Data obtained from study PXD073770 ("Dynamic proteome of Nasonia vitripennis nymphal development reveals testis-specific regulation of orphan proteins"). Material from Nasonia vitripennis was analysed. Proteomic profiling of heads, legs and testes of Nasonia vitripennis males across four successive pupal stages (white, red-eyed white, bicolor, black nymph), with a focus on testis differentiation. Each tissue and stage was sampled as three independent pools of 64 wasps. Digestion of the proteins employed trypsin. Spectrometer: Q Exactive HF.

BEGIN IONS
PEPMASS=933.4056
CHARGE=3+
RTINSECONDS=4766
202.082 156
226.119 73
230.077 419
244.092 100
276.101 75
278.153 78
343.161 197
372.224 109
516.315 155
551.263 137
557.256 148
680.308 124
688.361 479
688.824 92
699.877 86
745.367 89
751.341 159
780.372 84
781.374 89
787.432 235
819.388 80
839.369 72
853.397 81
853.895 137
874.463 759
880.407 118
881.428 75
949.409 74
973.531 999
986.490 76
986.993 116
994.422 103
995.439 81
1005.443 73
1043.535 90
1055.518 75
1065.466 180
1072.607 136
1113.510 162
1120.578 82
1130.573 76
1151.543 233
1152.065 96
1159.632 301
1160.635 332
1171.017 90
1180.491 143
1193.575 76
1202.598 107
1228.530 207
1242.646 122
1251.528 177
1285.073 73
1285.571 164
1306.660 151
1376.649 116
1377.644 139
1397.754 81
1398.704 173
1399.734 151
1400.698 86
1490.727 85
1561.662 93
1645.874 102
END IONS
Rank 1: NDLDDSLQAHQYFADANEAESWMK
Estimated confidence: 99%
Calculated monoisotopic mass: 2797.1926 Da; Bond coverage: 14 of 23; Neutral mass: 2797.195 Da; Stretches of unproven order: N1-D2, S6-Q8, A9-Q11, Y12-F13, N17-E18, S21-W22, M23-K24
Peaks accounted for: 202.082 -> a2, 230.077 -> b2, 278.153 -> y2, 343.161 -> b3, 551.263 -> y4, 680.308 -> y5, 751.341 -> y6, 949.409 -> y16 2+, 994.422 -> y8, 1065.466 -> y9, 1113.510 -> y19 2+, 1171.017 -> y20 2+, 1180.491 -> y10, 1228.530 -> y21 2+, 1251.528 -> y11, 1285.073 -> y22 2+, 1285.571 -> y22 2+ isotope, 1561.662 -> y13